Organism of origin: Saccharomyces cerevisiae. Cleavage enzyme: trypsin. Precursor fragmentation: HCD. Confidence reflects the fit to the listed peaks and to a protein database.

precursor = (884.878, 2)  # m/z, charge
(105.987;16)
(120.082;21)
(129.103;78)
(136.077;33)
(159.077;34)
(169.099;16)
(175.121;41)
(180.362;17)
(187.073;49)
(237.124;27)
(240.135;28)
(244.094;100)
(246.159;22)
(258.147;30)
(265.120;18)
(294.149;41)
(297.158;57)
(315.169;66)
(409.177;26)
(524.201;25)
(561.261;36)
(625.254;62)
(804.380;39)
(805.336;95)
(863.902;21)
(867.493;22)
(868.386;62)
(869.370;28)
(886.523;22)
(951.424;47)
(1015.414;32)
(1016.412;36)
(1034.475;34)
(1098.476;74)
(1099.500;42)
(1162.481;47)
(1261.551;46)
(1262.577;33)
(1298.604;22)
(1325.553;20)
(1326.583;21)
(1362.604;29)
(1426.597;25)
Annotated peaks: y2+ 294.149; y3+ 409.177; y4+ 524.201; y5+ 625.254; y8+ 868.386; y9+ 1015.414; y10+ 1162.481; y11+ 1325.553; y12+ 1426.597; b2+ 187.073; b3+ 244.094; y1-H2O+ 129.103; y8-CH4SO+ 804.380; y11-CH4SO+ 1261.551; y12-CH4SO+ 1362.604; a2+ 159.077; int. GVT-H2O 240.135; int. GVT 258.147; F immonium 120.082; Y immonium 136.077; y9+ iso1 1016.412
Suggested sequence: GEGVTYFM(ox)SGVTDDM(ox)K
Chance of being right: 0.99
Matched intensity: 53%
Cleavages seen: 11 of 15
Species: Saccharomyces cerevisiae
Observed mass: 1767.741 Da